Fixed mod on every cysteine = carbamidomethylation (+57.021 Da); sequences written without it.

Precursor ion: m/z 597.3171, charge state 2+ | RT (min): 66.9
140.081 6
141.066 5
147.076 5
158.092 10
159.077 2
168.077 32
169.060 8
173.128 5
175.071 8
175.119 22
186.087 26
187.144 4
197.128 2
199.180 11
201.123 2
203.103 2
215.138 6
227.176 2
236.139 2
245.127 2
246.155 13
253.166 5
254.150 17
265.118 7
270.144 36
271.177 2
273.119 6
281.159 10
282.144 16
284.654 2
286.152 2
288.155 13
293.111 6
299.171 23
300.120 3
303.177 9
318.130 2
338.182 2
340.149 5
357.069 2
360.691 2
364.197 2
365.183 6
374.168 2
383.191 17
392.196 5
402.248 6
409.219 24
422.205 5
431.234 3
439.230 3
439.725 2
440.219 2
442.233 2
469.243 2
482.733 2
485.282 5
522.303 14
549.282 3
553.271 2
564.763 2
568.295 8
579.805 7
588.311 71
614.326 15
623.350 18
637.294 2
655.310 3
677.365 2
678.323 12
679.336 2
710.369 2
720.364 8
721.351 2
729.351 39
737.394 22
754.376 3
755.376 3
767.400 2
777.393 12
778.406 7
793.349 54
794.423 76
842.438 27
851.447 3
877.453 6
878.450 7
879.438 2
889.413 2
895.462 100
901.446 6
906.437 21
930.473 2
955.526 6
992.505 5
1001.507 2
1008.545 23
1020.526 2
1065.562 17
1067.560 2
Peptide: QGITGNTLYAR
Estimated probability: 99%
Formula: C51H84N16O17; Calculated mass: 1192.6200 Da; Cleavages seen: 9 of 10; Protein's organism: Bdellovibrio bacteriovorus; Order not fixed by the main ion series: T4-G5
Peak annotations:
141.066 → TG-18 internal
158.092 → a2
159.077 → TG internal
168.077 → b2-18
169.060 → b2-17
175.119 → y1
186.087 → b2
187.144 → IT-28 internal
197.128 → IT-18 internal
215.138 → IT internal
246.155 → y2
271.177 → a3
273.119 → TGN internal
281.159 → b3-18
282.144 → b3-17
299.171 → b3
303.177 → y5-18^2
360.691 → y6-17^2
374.168 → TGNT internal
383.191 → b4-17
392.196 → y3-17
409.219 → y3
439.230 → b5-18
439.725 → y8-17^2
522.303 → y4
553.271 → b6-18
588.311 → parent-18^2
623.350 → y5
655.310 → b7-17
720.364 → y6-17
737.394 → y6
767.400 → b8-18
777.393 → y7-17
877.453 → y8-18
895.462 → y8
930.473 → b9-18
1001.507 → b10-18
1008.545 → y9
1065.562 → y10

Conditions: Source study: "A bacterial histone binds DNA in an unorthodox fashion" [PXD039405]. The study tests whether the histone-fold protein Bd0055 is an abundant chromatin component in the predatory bacterium Bdellovibrio bacteriovorus. Label-free proteomics was done on whole cell extracts of attack-phase cells and on sucrose-gradient fractions (soluble top fraction versus nucleoid fraction) to measure protein abundance and nucleoid enrichment. This deposit holds whole cell extract runs and top-fraction runs, each in duplicate. For digestion, trypsin was used. The data were collected using HCD fragmentation.